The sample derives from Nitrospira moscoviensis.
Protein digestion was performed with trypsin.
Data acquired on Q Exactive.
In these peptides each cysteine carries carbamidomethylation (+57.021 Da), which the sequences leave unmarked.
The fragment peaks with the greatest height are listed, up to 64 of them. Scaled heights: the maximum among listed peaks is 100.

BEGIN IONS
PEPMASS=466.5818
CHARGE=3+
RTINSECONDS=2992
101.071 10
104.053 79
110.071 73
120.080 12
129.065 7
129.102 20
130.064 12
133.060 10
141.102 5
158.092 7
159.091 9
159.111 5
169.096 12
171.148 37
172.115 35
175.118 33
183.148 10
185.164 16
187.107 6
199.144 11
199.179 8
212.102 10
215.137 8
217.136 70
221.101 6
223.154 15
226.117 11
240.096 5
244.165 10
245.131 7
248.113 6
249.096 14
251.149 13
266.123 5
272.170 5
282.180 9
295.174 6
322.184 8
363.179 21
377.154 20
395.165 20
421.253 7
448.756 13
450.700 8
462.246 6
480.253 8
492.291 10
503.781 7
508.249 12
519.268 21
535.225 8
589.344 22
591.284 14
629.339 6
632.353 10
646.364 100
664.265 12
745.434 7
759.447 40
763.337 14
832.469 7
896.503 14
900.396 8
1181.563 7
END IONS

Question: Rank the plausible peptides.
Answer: MLEQHIGPAVFR
Probability: 0.99

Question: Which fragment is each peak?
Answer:
175.118,y1
322.184,y2
421.253,y3
492.291,y4
589.344,y5
295.174,y5++
646.364,y6
759.447,y7
896.503,y8
448.756,y8++
245.131,b2
158.092,y1-NH3
629.339,y6-NH3
217.136,a2
141.102,internal-PA-CO
169.096,internal-PA
223.154,internal-HI-CO
226.117,internal-GPA
251.149,internal-HI
266.123,internal-QH
377.154,internal-EQH-H2O
395.165,internal-EQH
508.249,internal-LEQH
101.071,Q immonium
104.053,M immonium
110.071,H immonium
120.080,F immonium
Likely also present: VSLIGVGMR (2+, m/z 466.27): b2 187.107, y3 363.179, y4 462.246, y5 519.268, y6 632.353, y7 745.434, y8 832.469